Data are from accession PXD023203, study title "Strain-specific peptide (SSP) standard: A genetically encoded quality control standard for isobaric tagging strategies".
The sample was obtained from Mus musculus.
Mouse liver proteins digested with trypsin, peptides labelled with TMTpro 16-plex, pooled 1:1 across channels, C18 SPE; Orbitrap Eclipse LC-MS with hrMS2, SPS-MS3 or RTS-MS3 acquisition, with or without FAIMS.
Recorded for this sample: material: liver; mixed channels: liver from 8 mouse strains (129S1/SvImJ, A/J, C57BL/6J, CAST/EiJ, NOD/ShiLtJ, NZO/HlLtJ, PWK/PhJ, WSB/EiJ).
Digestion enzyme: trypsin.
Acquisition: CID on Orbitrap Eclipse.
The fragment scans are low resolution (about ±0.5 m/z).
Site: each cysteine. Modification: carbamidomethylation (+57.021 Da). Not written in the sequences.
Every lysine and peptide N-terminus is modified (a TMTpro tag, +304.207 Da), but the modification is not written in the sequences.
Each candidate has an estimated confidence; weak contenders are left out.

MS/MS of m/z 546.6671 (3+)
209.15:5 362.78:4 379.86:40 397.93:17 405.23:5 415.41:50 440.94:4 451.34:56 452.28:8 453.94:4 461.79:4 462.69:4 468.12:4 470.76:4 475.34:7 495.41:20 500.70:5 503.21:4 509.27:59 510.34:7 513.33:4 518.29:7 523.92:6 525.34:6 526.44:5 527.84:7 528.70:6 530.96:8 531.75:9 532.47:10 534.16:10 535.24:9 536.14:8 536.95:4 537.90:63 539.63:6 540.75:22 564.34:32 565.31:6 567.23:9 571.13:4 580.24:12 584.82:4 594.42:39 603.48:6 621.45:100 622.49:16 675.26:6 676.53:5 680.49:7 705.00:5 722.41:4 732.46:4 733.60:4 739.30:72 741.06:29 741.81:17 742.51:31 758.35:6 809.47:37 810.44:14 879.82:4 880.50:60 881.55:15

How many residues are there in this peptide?
9 residues.

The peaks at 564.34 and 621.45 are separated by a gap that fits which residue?
Observed 57.11, residue mass 57.02, matched to glycine (G).

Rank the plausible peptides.
YVLEAHGLK
Conf.: 99%
Next best: none

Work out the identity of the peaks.
451.34 [y1+ +K], 564.34 [y2+ +L], 621.45 [y3+ +G], 379.86 [y4++ +H], 415.41 [y5++ +A], 567.23 [b2+ +YV], 680.49 [b3+ +L], 809.47 [b4+ +E], 405.23 [b4++], 880.50 [b5+ +A], 509.27 [b6++ +H], 537.90 [b7++ +G], 594.42 [b8++ +L], 540.75 [prec-H2O+++], 452.28 [y1+ isotope], 565.31 [y2+ isotope], 622.49 [y3+ isotope], 810.44 [b4+ isotope], 881.55 [b5+ isotope]

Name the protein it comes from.
Histidine ammonia-lyase (Hal, P35492), residues 285 to 293.

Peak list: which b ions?
b2, b3, b4, b5, b6, b7 and b8.

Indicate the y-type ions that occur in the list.
y1, y2, y3, y4 and y5.

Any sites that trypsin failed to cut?
No.